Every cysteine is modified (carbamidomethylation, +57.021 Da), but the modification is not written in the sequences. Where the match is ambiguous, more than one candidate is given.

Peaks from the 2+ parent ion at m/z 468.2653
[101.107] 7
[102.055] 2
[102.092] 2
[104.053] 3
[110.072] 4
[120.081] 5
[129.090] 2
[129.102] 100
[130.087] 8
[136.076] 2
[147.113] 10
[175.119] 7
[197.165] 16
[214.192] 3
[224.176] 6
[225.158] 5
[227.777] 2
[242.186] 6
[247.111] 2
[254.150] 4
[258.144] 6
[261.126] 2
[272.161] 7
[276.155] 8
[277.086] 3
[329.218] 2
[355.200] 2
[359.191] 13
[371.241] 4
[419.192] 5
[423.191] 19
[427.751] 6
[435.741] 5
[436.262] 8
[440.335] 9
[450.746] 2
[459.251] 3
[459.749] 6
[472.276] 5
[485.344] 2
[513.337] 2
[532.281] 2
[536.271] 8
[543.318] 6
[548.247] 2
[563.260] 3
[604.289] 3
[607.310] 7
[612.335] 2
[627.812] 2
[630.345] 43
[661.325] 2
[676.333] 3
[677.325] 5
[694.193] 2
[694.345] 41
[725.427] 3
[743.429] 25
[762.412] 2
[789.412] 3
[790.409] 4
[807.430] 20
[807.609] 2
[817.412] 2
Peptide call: KLSAIM[+15.9949]EK
P(correct): 99%
Formula: C40H74N10O13S; Theoretical neutral mass: 934.5158 Da; Mass error: +0.3 ppm; Bonds covered: 7 of 7; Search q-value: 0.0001; From protein: Adenylate kinase isoenzyme 1 (Ak1, Q9R0Y5); Residues: 56-63; Precursor neutral mass: 934.516 Da
Annotation:
[101.107] 7 a(1)
[102.055] 2 imm E
[102.092] 2 unknown
[104.053] 3 imm M
[110.072] 4 unknown
[120.081] 5 unknown
[129.090] 2 unknown
[129.102] 100 y(1)-18
[130.087] 8 y(1)-17
[136.076] 2 unknown
[147.113] 10 y(1)
[175.119] 7 unknown
[197.165] 16 unknown
[214.192] 3 a(2)
[224.176] 6 b(2)-18
[225.158] 5 b(2)-17
[227.777] 2 unknown
[242.186] 6 b(2)
[247.111] 2 unknown
[254.150] 4 int(LSA-18)
[258.144] 6 y(2)-18
[261.126] 2 unknown
[272.161] 7 int(LSA)
[276.155] 8 y(2)
[277.086] 3 unknown
[329.218] 2 b(3)
[355.200] 2 unknown
[359.191] 13 y(3)-64
[371.241] 4 unknown
[419.192] 5 int(SAIM[+15.9949])
[423.191] 19 y(3)
[427.751] 6 unknown
[435.741] 5 unknown
[436.262] 8 p-64^2
[440.335] 9 unknown
[450.746] 2 unknown
[459.251] 3 p-18^2
[459.749] 6 p-17^2
[472.276] 5 y(4)-64
[485.344] 2 a(5)
[513.337] 2 b(5)
[532.281] 2 unknown
[536.271] 8 y(4)
[543.318] 6 unknown
[548.247] 2 unknown
[563.260] 3 unknown
[604.289] 3 unknown
[607.310] 7 y(5)
[612.335] 2 unknown
[627.812] 2 unknown
[630.345] 43 y(6)-64
[661.325] 2 unknown
[676.333] 3 y(6)-18
[677.325] 5 y(6)-17
[694.193] 2 unknown
[694.345] 41 y(6)
[725.427] 3 unknown
[743.429] 25 y(7)-64
[762.412] 2 unknown
[789.412] 3 b(7)
[790.409] 4 y(7)-17
[807.430] 20 y(7)
[807.609] 2 unknown
[817.412] 2 unknown

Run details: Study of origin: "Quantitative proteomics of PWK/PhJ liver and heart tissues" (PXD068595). The sample was prepared from Mus musculus. Tissue powder lysed in guanidine hydrochloride, reduced, alkylated, trypsin digested, SPE desalted; nanoLC on 50 cm C18 column, Orbitrap Exploris 480, BoxCar DDA acquisition for individual samples; high-pH fractionated pooled library acquired by DDA. Conditions of this sample: strain: PWK/PhJ; material: heart. Enzyme: trypsin. Instrument and fragmentation method: Orbitrap Exploris 480, HCD.